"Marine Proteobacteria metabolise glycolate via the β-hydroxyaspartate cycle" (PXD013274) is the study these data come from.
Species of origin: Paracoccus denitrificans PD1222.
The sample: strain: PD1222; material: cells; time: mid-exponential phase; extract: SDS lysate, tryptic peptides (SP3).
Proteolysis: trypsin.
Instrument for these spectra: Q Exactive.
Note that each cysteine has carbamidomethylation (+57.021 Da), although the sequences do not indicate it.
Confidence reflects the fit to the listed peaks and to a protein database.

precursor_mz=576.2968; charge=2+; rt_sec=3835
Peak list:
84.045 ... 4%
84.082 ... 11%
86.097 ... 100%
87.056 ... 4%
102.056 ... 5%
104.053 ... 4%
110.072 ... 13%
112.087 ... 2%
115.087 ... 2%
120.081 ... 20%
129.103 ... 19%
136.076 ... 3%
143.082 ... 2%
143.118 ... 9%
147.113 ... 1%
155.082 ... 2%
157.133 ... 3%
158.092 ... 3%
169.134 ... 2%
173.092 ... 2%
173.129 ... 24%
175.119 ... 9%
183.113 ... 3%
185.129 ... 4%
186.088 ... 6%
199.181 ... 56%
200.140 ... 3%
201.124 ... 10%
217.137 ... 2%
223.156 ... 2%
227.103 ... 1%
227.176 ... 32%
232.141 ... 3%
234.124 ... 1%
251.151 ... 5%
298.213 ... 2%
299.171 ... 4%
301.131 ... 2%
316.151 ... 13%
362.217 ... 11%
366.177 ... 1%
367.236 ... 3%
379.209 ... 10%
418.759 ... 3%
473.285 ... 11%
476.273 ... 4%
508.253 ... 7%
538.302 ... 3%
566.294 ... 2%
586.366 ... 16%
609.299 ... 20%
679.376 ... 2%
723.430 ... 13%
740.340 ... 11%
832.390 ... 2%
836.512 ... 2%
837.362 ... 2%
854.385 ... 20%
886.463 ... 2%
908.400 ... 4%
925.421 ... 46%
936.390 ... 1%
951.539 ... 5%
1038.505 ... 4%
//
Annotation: 175.119: y1+ +R; 232.141: y2+ +G; 379.209: y3+ +F; 508.253: y4+ +E; 609.299: y5+ +T; 740.340: y6+ +M; 854.385: y7+ +N; 925.421: y8+ +A; 1038.505: y9+ +L; 227.176: b2+ +LL; 298.213: b3+ +A; 158.092: y1-NH3+; 837.362: y7-NH3+; 908.400: y8-NH3+; 199.181: a2+; 157.133: internal LA-CO; 185.129: internal LA; 186.088: internal AN; 299.171: internal LAN; 84.045: imm. E-H2O; 86.097: imm. L/I; 87.056: imm. N; 102.056: imm. E; 104.053: imm. M; 112.087: imm. R-NH3; 120.081: imm. F
Matches:
#1 LLANMTEFGR [0.99]
Modifications: none; Molecular formula: C50H82N14O15S; Backbone bonds with an ion: 9 of 9; Precursor neutral mass: 1150.579 Da; Order not fixed by the main ion series: none